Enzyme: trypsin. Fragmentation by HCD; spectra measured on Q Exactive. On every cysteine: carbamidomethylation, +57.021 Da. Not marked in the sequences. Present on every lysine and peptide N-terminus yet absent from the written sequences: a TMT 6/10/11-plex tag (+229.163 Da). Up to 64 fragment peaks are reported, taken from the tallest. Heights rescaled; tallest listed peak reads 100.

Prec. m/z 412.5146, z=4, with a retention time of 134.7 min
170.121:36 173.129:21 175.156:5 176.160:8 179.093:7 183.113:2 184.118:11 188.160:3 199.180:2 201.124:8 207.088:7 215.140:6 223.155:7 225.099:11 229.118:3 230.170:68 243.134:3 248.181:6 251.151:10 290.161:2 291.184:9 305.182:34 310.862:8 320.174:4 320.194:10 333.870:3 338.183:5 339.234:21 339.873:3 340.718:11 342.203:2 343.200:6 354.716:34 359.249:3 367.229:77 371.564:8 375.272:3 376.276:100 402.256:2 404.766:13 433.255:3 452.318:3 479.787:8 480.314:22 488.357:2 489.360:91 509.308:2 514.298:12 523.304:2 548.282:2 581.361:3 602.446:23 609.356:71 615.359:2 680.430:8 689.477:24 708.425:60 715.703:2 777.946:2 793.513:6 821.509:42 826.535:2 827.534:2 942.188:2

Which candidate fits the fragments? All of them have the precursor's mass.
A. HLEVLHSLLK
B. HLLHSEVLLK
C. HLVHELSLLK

A fits best. b and y ions matched: 16 for A, 7 for B and 10 for C.

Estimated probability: 99%
Annotation: 173.13 int SL-CO | 183.11 int SL-H2O | 184.12 b1(2+) | 201.12 int SL | 207.09 int HS-H2O | 215.14 int LE-CO | 223.16 int LH-CO | 225.10 int HS | 229.12 int EV | 230.17 intact tag | 243.13 int LE | 251.15 int LH | 305.18 b3(2+) | 320.17 int LHS-H2O | 320.19 b6(3+) | 338.18 int LHS | 339.23 a1 | 342.20 int LEV | 354.72 b4(2+) | 359.25 y1-NH3 | 367.23 b1 | 376.28 y1 | 402.26 b5-H2O(2+) | 404.77 y5-H2O(2+) | 452.32 a2 | 479.79 b6(2+) | 480.31 b2 | 489.36 y2 | 514.30 b7-H2O(2+) | 523.30 b7(2+) | 581.36 a3 | 602.45 y3 | 609.36 b3 | 680.43 a4 | 689.48 y4 | 708.43 b4 | 793.51 a5 | 821.51 b5 | 826.54 y5 | 827.53 y5+i